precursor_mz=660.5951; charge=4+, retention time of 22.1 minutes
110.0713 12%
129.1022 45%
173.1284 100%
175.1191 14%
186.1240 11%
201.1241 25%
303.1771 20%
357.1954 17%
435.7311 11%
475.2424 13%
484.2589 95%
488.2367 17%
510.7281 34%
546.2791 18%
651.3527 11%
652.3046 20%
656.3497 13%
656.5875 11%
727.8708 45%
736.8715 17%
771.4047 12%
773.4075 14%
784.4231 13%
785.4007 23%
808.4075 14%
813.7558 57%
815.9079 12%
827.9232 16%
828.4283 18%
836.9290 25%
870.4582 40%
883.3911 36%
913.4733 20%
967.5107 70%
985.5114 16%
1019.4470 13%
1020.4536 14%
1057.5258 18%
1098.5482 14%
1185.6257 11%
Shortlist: {"SLAERVQESGKPMKMPPLNAYHR": "99%"}
Mods: none; Elemental formula: C114H187N35O33S2; Explained intensity: 70%; Protein: KH domain-containing protein (CXT95_09190, A0A2N8HZ16); Residues: 95-117; Stretches of unproven order: S1-L2, A3-Q7, S9-G10, P12-K14, L18-N19, Y21-H22
Identified fragments:
y1 175.1191
y3 475.2424
y4 546.2791
y6 773.4075
y7 870.4582
y7^2 435.7311
y8 967.5107
y8^2 484.2589
y9 1098.5482
y12^2 727.8708
y21^3 813.7558
b2 201.1241
b7 784.4231
b8 913.4733
b10 1057.5258
b11 1185.6257
b14^2 771.4047
b15^2 836.9290
b15-H2O^2 827.9232
b15-NH3^2 828.4283
a2 173.1284
internal GK 186.1240
internal KPM 357.1954
internal PMKM 488.2367
imm(H) 110.0713

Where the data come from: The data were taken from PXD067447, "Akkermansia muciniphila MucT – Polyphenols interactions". Origin (species): Akkermansia muciniphila ATCC BAA-835. The sample: strain: MucT (ATCC BAA-835); material: cells; medium: basal medium; treatment: vehicle control; time: 12 h. Digestion was done with trypsin. The fragmentation method was HCD, and the measurements were made on Orbitrap Exploris 480.